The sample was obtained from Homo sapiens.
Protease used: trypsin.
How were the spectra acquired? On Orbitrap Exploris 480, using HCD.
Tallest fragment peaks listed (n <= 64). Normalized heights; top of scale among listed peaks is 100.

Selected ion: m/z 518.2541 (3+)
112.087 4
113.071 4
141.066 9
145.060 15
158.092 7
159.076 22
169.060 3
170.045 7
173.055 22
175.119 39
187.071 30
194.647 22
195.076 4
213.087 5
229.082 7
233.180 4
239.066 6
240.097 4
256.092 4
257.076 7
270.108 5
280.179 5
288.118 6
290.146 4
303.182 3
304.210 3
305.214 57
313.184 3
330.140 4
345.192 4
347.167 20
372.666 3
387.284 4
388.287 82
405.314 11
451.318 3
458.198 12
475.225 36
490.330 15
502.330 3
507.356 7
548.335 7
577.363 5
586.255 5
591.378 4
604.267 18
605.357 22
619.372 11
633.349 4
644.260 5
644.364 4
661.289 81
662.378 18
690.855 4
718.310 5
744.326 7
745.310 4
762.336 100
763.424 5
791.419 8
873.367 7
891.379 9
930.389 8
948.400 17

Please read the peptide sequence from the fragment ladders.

Precursor neutral mass is 1551.740 Da (m/z 518.2541, charge state 3+).

From a start of water plus a proton (19.018), the y ions read from the C-terminal end:
y1 175.119: +156.101 = R
y2 290.146: +115.027 = D
y3 347.167: +57.021 = G
y4 475.225: +128.058 = Q
y5 604.267: +129.042 = E
y6 661.289: +57.022 = G
y7 762.336: +101.047 = T
y8 891.379: +129.043 = E
y9 948.400: +57.021 = G
Intact peptide (MH+) less the final y ion: 604.35 = residues left unassigned

The b series goes from the N-terminus, and its starting value is a proton (1.007):
b2 173.055: +172.048 = tentatively D + G, order unknown
b3 605.357: +432.302 = K(+304.21)
b4 662.378: +57.021 = G
b5 791.419: +129.041 = E

Sequence with mass gaps: [gap 172.048]K(+304.21)GETGEQGDR.

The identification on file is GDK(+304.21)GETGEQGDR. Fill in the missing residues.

- GD: calculated 172.048, observed 172.048
The peptide's calculated mass is 1551.745 Da.

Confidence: 99%
Fragment annotation:
762.336: y7
661.289: y6
305.214: tag ion
175.119: y1
475.225: y4
187.071: int GE
173.055: b2
605.357: b3
159.076: int TG
347.167: y3
604.267: y5
662.378: b4
948.400: y9
490.330: int K(+304.21)G
145.060: a2
458.198: y4-NH3
619.372: int K(+304.21)GE
891.379: y8
141.066: int TG-H2O
791.419: b5
930.389: y9-H2O
873.367: y8-H2O
548.335: int DK(+304.21)
158.092: y1-NH3
744.326: y7-H2O
288.118: int GET
644.260: y6-NH3
577.363: a3
270.108: int GET-H2O
763.424: a5
586.255: y5-H2O
745.310: y7-NH3
690.855: y10²⁺
330.140: y3-NH3
290.146: y2
112.087: imm(R-NH3)
644.364: b4-H2O
372.666: y7-H2O²⁺
169.060: int GE-H2O
303.182: b3²⁺